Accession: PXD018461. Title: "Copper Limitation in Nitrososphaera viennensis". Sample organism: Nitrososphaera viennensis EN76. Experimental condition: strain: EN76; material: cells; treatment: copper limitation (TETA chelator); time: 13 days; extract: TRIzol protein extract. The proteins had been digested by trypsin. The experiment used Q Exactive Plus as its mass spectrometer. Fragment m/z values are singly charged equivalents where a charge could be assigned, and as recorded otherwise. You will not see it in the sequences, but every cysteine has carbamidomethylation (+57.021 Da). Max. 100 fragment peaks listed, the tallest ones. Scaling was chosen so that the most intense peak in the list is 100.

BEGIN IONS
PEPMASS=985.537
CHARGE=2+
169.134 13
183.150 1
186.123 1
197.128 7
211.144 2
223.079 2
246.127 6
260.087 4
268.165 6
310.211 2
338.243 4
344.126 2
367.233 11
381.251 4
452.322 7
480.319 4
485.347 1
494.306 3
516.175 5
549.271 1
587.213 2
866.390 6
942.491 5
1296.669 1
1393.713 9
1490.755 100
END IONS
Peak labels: y13 at 1490.755; int. PV-CO at 169.134; int. GLPV at 367.233; y12 at 1393.713; a5 at 452.322; int. PV at 197.128; y7 at 866.390; int. GLP at 268.165; b5 at 480.319; b4 at 381.251; int. LPV at 310.211; int. LP at 211.144; y4 at 549.271; int. LP-CO at 183.150; y11 at 1296.669
First choice: LGLPVPPGFIITTDICEK
Conf.: 90%
Other contenders: none found
Calculated mass: 1969.0594 Da; Matched intensity: 83%; Residues whose order the peaks leave open: L1-P4, G8-I11, T12-D14, I15-K18